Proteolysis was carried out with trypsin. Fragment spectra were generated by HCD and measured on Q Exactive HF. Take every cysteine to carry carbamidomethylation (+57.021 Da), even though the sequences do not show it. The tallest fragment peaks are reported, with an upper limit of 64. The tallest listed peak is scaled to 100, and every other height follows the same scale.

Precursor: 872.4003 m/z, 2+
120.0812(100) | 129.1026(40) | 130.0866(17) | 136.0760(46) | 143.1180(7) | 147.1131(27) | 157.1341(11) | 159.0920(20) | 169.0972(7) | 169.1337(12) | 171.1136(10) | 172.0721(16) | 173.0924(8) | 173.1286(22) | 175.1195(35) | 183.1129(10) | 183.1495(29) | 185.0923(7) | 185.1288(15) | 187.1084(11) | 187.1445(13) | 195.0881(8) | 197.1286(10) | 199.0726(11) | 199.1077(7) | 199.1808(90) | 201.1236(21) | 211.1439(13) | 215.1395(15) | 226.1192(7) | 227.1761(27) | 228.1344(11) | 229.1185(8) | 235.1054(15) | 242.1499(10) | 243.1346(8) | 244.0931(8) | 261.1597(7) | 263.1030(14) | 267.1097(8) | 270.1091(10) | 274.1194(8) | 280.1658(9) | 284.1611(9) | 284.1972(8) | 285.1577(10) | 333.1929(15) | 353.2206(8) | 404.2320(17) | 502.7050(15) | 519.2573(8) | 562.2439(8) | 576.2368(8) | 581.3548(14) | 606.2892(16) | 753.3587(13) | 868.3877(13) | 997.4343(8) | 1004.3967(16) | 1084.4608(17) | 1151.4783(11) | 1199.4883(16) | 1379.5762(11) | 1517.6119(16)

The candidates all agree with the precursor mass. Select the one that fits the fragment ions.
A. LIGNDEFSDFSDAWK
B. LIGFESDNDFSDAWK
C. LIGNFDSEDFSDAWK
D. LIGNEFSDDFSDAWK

Choose C, LIGNFDSEDFSDAWK.

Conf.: 99%
Ion assignments: y1 at 147.1131 | y2 at 333.1929 | y3 at 404.2320 | y4 at 519.2573 | y5 at 606.2892 | y6 at 753.3587 | y7 at 868.3877 | y8 at 997.4343 | y9 at 1084.4608 | y10 at 1199.4883 | y13 at 1517.6119 | b2 at 227.1761 | b3 at 284.1972 | y1-H2O at 129.1026 | y1-NH3 at 130.0866 | a2 at 199.1808 | int(IG-CO) at 143.1180 | int(IG) at 171.1136 | int(GN) at 172.0721 | int(FD) at 263.1030 | int(IGN) at 285.1577 | Imm-F at 120.0812 | Imm-W at 159.0920